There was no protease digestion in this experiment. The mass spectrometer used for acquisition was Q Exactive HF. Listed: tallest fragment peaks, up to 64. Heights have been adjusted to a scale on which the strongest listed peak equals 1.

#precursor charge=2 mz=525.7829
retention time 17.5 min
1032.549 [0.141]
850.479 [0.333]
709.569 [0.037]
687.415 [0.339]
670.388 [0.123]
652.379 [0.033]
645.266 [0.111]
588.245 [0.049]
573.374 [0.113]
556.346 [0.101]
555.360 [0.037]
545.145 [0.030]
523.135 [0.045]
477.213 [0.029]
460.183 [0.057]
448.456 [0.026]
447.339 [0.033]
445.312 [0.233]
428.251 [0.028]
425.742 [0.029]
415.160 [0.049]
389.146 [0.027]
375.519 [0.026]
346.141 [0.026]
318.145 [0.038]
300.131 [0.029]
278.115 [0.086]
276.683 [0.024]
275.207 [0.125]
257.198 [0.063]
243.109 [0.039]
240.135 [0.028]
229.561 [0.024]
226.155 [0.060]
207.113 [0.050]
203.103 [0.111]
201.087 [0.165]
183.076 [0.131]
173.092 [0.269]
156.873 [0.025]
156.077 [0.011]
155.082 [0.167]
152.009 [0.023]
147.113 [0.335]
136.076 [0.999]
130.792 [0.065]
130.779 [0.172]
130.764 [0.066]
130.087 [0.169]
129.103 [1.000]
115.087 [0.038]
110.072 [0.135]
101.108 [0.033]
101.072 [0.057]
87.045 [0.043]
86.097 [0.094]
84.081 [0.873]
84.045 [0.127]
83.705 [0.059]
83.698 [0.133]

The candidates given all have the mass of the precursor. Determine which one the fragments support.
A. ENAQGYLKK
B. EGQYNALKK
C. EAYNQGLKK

C: EAYNQGLKK. Matched b and y fragment ions: 2 for A, 3 for B and 8 for C.

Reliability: 0.99
Assignments:
129.103  y1-H2O
136.076  imm Y
84.081  imm K-NH3
687.415  y6
147.113  y1
850.479  y7
173.092  a2
445.312  y4
130.087  y1-NH3
201.087  b2
183.076  b2-H2O
84.045  imm E-H2O
275.207  y2
670.388  y6-NH3
573.374  y5
645.266  b6-H2O
556.346  y5-NH3
86.097  imm L/I
278.115  internal YN
257.198  y2-H2O
460.183  b4-H2O
101.072  imm Q
588.245  b5-H2O
243.109  internal NQ
101.108  imm K
425.742  y7^2
477.213  internal AYNQ
300.131  internal NQG
346.141  b3-H2O